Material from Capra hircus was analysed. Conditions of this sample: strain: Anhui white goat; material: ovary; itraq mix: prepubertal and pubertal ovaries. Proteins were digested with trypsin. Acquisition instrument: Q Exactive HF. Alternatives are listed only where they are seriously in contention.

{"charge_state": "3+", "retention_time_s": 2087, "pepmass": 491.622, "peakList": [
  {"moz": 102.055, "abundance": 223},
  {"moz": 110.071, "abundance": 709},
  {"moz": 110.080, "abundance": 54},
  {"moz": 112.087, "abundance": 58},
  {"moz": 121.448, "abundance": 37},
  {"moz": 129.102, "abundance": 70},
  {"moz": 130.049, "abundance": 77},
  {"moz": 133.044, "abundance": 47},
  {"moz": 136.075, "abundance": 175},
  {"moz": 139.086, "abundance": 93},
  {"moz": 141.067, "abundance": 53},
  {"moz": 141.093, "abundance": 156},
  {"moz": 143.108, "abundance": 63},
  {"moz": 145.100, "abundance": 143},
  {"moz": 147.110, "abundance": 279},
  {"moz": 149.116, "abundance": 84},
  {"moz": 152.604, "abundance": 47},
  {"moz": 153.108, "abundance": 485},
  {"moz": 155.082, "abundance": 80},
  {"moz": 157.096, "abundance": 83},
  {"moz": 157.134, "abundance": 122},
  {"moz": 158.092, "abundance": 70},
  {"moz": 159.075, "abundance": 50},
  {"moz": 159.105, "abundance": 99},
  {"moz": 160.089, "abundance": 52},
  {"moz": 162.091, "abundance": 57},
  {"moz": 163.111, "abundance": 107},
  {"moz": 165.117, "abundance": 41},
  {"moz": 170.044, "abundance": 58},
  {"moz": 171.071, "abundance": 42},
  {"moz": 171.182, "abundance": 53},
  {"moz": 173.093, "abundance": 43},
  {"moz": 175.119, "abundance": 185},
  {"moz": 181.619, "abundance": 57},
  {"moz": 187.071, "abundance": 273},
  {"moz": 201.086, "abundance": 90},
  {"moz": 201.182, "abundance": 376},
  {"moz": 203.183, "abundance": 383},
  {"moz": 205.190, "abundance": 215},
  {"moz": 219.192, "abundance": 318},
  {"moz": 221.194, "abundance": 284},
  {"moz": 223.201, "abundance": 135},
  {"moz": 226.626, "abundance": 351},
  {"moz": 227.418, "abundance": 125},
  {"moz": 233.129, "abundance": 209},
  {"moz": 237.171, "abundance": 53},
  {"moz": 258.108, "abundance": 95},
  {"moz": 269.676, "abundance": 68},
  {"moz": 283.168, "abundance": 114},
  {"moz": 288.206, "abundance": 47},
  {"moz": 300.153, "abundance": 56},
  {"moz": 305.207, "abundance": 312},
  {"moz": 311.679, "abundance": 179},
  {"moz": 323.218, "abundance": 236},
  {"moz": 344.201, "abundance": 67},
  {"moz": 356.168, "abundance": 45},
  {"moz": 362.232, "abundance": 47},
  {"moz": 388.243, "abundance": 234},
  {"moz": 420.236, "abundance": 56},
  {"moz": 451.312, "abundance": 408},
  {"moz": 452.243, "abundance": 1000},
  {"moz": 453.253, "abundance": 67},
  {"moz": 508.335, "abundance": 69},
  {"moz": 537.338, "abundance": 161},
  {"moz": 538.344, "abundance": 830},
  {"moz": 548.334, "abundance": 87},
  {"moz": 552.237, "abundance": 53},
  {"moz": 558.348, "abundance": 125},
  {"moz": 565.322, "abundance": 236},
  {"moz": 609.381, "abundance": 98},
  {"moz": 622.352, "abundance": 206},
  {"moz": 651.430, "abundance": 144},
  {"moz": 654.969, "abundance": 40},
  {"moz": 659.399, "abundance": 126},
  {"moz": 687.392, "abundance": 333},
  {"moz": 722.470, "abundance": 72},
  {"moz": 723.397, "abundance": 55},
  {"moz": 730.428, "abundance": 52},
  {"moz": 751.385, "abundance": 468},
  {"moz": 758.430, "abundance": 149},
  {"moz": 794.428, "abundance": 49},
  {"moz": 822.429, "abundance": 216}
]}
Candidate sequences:
* (+304.21)-M(+15.99)LGEALSK(+304.21) (high, 99%)
Calculated mass: 1471.8530 Da
Explained intensity: 39%
Bond coverage: 7 of 7
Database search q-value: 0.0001
Protein: Prohibitin (PHB2, A0A452EYS8)
Residues: 237-244
Taxon: Capra hircus
Matched peaks:
102.055  Imm-E
258.108  int GEA
269.676  y2 2+
300.153  int LGE
305.207  tag ion
451.312  y1
452.243  b1
537.338  a2
538.344  y2
558.348  b3-CH4SO
565.322  b2
622.352  b3
651.430  y3
687.392  b4-CH4SO
722.470  y4
723.397  a4
751.385  b4
758.430  b5-CH4SO
794.428  a5
822.429  b5